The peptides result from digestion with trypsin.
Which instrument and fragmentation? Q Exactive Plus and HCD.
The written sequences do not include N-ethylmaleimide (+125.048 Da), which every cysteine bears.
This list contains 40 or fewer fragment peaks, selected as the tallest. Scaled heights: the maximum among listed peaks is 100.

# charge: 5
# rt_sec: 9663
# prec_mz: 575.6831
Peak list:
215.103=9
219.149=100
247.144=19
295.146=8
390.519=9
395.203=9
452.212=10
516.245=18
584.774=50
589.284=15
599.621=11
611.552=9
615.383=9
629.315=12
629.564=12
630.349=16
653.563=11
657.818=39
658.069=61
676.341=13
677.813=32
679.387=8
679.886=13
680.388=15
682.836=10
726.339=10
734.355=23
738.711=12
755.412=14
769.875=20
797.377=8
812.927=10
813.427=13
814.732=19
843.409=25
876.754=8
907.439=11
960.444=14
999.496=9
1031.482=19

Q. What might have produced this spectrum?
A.
#1 FVDANDSKAIQFALWHAYAHGHYGR [99%]

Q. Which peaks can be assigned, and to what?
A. 395.203 -> y3, 589.284 -> y5, 295.146 -> y5++, 726.339 -> y6, 797.377 -> y7, 960.444 -> y8, 1031.482 -> y9, 516.245 -> y9++, 584.774 -> y10++, 677.813 -> y11++, 452.212 -> y11+++, 734.355 -> y12++, 769.875 -> y13++, 843.409 -> y14++, 907.439 -> y15++, 999.496 -> y17++, 814.732 -> y21+++, 876.754 -> y23+++, 247.144 -> b2, 219.149 -> a2, 215.103 -> internal-VD

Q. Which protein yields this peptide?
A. Tripeptidyl-peptidase 2 (TppII, Q9V6K1), residues 1365 to 1389.